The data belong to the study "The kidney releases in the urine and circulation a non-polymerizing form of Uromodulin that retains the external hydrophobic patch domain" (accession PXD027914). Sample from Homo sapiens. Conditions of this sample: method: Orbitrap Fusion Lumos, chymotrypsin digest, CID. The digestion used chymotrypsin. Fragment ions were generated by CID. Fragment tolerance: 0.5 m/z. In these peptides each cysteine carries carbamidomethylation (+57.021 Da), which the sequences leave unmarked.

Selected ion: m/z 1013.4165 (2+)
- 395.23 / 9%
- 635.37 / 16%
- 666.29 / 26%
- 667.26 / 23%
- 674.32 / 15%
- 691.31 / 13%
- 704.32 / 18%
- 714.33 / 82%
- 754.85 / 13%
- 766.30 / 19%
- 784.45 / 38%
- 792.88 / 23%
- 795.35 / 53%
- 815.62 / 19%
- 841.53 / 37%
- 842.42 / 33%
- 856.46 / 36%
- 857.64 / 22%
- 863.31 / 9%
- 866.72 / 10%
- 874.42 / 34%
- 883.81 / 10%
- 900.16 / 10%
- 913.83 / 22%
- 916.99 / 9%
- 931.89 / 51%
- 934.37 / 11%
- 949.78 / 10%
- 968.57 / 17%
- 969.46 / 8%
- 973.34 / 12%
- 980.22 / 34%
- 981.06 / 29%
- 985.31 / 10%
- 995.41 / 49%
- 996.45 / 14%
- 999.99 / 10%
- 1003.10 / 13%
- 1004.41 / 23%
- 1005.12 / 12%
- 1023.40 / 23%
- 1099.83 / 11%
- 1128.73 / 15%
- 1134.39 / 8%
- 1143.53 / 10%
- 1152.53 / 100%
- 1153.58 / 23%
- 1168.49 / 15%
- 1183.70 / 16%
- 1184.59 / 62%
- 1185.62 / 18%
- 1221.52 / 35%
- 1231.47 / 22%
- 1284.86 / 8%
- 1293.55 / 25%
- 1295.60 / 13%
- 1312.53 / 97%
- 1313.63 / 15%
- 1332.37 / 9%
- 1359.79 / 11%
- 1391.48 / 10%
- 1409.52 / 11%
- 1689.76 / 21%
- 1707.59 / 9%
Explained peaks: 635.37 -> b5+; 714.33 -> y6+; 795.35 -> b6+; 874.42 -> y7+ or b7-H2O+; 1004.41 -> precursor-H2O++; 1023.40 -> b8+; 1134.39 -> y9+; 1152.53 -> b9+; 1153.58 -> b9+ 13C; 1231.47 -> y10+; 1312.53 -> b10+; 1313.63 -> b10+ 13C; 1391.48 -> y11+; 1409.52 -> b11+; 1689.76 -> b14-H2O+; 1707.59 -> b14+
Top candidate: RTETFCPMECPPNSHY
Posterior probability: 99%
Other possibilities: n/a
Theoretical neutral mass: 2024.8179 Da
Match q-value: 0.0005
Source protein: IgGFc-binding protein (FCGBP, Q9Y6R7)